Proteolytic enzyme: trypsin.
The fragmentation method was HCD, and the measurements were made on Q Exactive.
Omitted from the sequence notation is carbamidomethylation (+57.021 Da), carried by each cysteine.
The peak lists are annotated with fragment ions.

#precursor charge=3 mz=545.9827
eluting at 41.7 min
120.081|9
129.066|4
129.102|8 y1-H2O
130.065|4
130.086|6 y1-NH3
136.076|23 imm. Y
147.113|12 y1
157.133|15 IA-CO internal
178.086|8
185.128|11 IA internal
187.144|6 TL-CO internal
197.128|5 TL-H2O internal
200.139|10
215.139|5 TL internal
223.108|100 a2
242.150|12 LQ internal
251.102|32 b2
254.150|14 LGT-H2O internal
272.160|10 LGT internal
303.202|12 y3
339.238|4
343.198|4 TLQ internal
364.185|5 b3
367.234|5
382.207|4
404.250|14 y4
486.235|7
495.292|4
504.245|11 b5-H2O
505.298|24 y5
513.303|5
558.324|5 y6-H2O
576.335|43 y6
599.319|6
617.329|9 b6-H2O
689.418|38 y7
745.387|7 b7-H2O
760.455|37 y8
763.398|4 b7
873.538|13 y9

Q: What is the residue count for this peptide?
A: Residues: 16.

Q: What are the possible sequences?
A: SYLGTLQIAIATTGVK - 99%

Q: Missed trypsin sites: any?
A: No, none.

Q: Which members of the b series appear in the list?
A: b2, b3 and b7.

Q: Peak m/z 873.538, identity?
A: The peak at m/z 873.538 is y9: the last 9 residues (IAIATTGVK), charge 1+.